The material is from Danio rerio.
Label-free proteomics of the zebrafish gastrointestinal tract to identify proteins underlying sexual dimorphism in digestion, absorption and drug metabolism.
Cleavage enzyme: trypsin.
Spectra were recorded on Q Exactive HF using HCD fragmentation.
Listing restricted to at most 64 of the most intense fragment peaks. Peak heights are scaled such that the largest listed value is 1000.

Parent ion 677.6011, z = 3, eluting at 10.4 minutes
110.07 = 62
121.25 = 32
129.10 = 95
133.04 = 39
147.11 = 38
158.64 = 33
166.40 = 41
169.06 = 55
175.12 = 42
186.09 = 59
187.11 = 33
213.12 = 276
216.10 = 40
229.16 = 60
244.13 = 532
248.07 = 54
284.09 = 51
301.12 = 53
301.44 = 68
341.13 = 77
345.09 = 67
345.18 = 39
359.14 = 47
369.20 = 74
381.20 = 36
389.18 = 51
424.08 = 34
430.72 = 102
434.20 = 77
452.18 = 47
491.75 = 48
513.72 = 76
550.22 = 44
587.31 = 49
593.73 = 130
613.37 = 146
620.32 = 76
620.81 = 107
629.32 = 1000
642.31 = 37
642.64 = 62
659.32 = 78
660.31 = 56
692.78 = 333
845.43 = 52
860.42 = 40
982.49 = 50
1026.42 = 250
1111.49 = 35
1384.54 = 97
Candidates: {"GQDC(cam)SVPTC(cam)PGNC(cam)NDHGR": "90%"}
Theoretical neutral mass: 2029.7789 Da
Mass error: +1.3 ppm
Matched intensity: 28%
Protein's organism: Danio rerio
Order taken from the database: G1-Q2, C4-V6, P7-T8, P10-D15, H16-G17
Labelled peaks: immonium H = 110.07, immonium C(cam) = 133.04, b2-NH3 = 169.06, y1 = 175.12, b2 = 186.09, b3-NH3 = 284.09, b3 = 301.12, PTC(cam)-H2O internal = 341.13, PTC(cam) internal = 359.14, y3 = 369.20, y9++ = 513.72, y10++ = 593.73, y12++ = 692.78, y9 = 1026.42, y12 = 1384.54